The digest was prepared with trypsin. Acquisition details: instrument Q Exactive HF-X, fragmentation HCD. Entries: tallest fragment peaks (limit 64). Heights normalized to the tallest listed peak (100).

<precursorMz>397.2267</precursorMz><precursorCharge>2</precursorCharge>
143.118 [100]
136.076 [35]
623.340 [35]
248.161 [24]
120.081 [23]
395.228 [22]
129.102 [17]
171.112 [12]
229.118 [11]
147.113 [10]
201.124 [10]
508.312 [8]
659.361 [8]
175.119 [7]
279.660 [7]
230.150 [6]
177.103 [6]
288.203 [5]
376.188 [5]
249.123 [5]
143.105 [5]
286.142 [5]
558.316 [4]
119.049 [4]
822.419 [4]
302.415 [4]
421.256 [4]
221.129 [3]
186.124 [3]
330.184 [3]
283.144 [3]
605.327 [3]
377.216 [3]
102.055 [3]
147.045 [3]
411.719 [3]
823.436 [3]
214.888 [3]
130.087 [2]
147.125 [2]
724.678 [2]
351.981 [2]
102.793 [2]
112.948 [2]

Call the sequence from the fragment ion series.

The 2+ precursor at m/z 397.2267 corresponds to a neutral mass of 792.439 Da.

From the C-terminus, the y series, with water plus one proton (19.018) as its origin:
y1 147.113: +128.095 = K
y2 248.161: +101.048 = T
y3 395.228: +147.067 = F
y4 508.312: +113.084 = L/I
y5 623.340: +115.028 = D
What remains between the final y ion and the whole peptide (MH+)? 170.11 = a gap that could be A + V, or G + L/I

From the N-terminus, the b series, with one proton (1.007) as its origin:
b2 171.112: +170.105 = a gap that could be A + V, or G + L/I
b3 286.142: +115.030 = D

These singly charged ions give only part of the sequence: [gap 170.105]DLFTK. I and L are not distinguished.

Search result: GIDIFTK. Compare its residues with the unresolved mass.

GI accounts for the 170.105 gap (calc. 170.106).
The peptide's calculated mass is 792.438 Da.

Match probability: 0.99
Fragment assignments: {"120.081": "imm(F)", "129.102": "y1-H2O+", "130.087": "y1-NH3+", "143.118": "a2+", "147.113": "y1+", "171.112": "b2+", "201.124": "int ID-CO", "221.129": "int FT-CO", "229.118": "int ID", "230.150": "y2-H2O+", "248.161": "y2+", "249.123": "int FT", "286.142": "b3+", "376.188": "int DIF", "377.216": "y3-H2O+", "395.228": "y3+", "508.312": "y4+", "605.327": "y5-H2O+", "623.340": "y5+"}